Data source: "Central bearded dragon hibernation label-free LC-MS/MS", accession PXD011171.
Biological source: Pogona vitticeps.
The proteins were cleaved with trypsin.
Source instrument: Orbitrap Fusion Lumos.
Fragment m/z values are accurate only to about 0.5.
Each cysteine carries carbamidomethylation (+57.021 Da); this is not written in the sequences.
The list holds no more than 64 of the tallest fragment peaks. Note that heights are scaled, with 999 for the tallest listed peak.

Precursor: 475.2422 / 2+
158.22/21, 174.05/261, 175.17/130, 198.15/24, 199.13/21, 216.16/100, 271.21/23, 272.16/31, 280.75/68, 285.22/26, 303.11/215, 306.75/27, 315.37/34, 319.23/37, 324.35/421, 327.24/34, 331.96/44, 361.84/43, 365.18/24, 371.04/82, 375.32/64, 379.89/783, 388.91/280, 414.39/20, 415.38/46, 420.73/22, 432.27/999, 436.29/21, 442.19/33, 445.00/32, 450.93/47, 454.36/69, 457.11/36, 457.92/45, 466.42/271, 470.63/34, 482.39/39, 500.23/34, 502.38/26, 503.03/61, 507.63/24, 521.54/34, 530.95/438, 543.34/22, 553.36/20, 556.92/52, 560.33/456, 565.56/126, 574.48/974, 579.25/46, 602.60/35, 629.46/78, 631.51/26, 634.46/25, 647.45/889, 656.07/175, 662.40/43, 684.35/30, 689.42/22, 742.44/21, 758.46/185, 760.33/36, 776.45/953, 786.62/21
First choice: [+42.0106]-MESKGSIR (0.99)
Modified residues: acetylation on the N-terminus
Formula: C38H68N12O14S
Error: -0.0 ppm
Share of listed intensity explained: 57%
Backbone bonds with an ion: 7 of 7
Protein: Cell cycle exit and neuronal differentiation protein 1 (CEND1, A0ABM5F8I4)
Residues: 1-8
Fragment matches: b1 174.05; y1 175.17; y2-NH3 271.21; b2 303.11; y6++ 324.35; y3 375.32; y7++ 388.91; y4 432.27; parent-H2O++ 466.42; b4-H2O 500.23; y5-NH3 543.34; y5 560.33; y6-H2O 629.46; y6 647.45; b6 662.40; y7-H2O 758.46; y7 776.45